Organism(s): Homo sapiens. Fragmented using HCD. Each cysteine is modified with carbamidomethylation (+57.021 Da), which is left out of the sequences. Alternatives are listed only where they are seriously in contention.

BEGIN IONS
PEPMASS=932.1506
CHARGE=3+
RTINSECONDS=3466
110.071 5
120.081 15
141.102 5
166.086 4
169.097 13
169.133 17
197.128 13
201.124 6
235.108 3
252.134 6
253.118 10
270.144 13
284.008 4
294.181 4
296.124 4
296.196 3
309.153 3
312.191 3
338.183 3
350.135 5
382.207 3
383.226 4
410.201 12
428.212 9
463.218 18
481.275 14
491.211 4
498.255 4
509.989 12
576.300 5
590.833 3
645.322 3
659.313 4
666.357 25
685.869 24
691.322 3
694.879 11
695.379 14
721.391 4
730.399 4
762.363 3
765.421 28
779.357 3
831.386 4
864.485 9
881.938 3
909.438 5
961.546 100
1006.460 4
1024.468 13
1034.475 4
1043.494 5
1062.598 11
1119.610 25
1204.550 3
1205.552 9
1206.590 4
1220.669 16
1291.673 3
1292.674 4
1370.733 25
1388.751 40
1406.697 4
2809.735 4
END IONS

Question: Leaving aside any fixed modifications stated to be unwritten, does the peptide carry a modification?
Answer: No.

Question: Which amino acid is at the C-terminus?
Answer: Arginine, symbol R.

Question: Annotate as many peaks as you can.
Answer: 338.183: y2 +YR, 666.357: y6, 765.421: y7 +V, 864.485: y8 +V, 961.546: y9 +P, 481.275: y9 2+, 1062.598: y10 +T, 1119.610: y11 +G, 1220.669: y12 +T, 1388.751: y14 +PA, 694.879: y14 2+, 730.399: y15 2+ +A, 201.124: b2 +LS, 463.218: b4 +FD, 576.300: b5 +I, 691.322: b6 +D, 762.363: b7 +A, 909.438: b8 +F, 1024.468: b9 +D, 1406.697: b13, 1370.733: y14-H2O, 685.869: y14-H2O 2+, 721.391: y15-H2O 2+, 1006.460: b9-H2O, 1204.550: b11-H2O, 141.102: int. AP-CO, 169.097: int. AP, 169.133: int. PV-CO, 197.128: int. PV, 235.108: int. SF, 252.134: int. PAT-H2O, 270.144: int. PAT, 294.181: int. PTL-H2O, 296.196: int. PVV, 312.191: int. PTL, 350.135: int. SFD, 383.226: int. PTLA, 428.212: int. PATGT, 491.211: int. FDID, 120.081: immonium F, 695.379: y14 2+ isotope

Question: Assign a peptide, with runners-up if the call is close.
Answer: LSFDIDAFDPTLAPATGTPVVGGLTYR
Assignment confidence: 99%

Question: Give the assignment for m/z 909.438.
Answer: m/z 909.438, ion b8, the first 8 residues (LSFDIDAF), charge 1+.

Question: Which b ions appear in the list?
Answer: b2, b4, b5, b6, b7, b8, b9 and b13.